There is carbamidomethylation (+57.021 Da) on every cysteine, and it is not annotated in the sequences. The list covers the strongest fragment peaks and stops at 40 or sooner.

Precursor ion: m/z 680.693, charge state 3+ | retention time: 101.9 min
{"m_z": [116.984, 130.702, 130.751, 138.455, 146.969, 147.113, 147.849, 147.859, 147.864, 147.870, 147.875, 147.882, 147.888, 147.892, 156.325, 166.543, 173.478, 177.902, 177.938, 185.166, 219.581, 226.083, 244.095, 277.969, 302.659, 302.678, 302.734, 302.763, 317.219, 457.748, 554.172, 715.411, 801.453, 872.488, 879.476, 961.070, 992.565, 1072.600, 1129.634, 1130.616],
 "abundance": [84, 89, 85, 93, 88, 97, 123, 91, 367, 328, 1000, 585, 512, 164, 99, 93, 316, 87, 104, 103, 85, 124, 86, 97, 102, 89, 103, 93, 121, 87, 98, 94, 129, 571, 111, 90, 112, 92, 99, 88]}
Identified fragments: y1 (147.113); y3 (317.219); y7 (801.453); y8 (872.488); y10 (1072.600); y11 (1129.634); b2 (244.095); b2-H2O (226.083)
Match: ENPDLAASLGSLAEQVQGLK
Estimated confidence: probable, 90%
Other candidates: -
Modifications: none
Formula: C87H146N24O32
Matched intensity: 19%
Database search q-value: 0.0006
Protein match: Methyl-accepting chemotaxis protein (DVU_0170, Q72FP3)
Position in protein: 90-109
Protein's organism: Nitratidesulfovibrio vulgaris

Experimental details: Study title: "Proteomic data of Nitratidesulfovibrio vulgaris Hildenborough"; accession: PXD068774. Sample species: Nitratidesulfovibrio vulgaris str. Hildenborough. Sample conditions: strain: Hildenborough DSM 644; material: whole cell pellet; treatment: no sulfamethoxazole; dose: 0 µM; medium: hydrogen, acetate, sulfate; time: day 31, late stationary phase; extract: tryptic digest of crude extract. The peptides come from proteins digested with trypsin. Instrument: Orbitrap Fusion; fragmentation: HCD.